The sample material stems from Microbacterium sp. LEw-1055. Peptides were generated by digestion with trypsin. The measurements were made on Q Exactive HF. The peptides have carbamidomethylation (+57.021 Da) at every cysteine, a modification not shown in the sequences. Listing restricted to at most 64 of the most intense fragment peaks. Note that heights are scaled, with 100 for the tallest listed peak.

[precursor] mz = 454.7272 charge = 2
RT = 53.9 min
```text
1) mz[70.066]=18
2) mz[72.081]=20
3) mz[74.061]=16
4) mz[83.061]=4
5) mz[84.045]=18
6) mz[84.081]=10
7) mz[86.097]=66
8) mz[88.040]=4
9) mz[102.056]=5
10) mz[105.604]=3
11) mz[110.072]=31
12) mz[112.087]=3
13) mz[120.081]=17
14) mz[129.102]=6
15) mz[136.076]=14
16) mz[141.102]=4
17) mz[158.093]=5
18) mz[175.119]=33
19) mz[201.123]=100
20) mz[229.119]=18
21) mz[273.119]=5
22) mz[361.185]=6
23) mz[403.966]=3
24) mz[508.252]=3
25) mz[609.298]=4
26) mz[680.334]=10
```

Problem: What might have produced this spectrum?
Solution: DLATFADR (0.99)

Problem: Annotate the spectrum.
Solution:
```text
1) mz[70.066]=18 n/a
2) mz[72.081]=20 n/a
3) mz[74.061]=16 T immonium
4) mz[83.061]=4 n/a
5) mz[84.045]=18 n/a
6) mz[84.081]=10 n/a
7) mz[86.097]=66 L/I immonium
8) mz[88.040]=4 a1
9) mz[102.056]=5 n/a
10) mz[105.604]=3 n/a
11) mz[110.072]=31 n/a
12) mz[112.087]=3 R-NH3 immonium
13) mz[120.081]=17 F immonium
14) mz[129.102]=6 n/a
15) mz[136.076]=14 n/a
16) mz[141.102]=4 n/a
17) mz[158.093]=5 y1-NH3
18) mz[175.119]=33 y1
19) mz[201.123]=100 a2
20) mz[229.119]=18 b2
21) mz[273.119]=5 y2-NH3
22) mz[361.185]=6 y3
23) mz[403.966]=3 n/a
24) mz[508.252]=3 y4
25) mz[609.298]=4 y5
26) mz[680.334]=10 y6
```

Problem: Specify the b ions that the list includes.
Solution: b2.

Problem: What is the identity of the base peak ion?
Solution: m/z 201.123 = a2; the first 2 residues (DL), charge 1+, minus CO.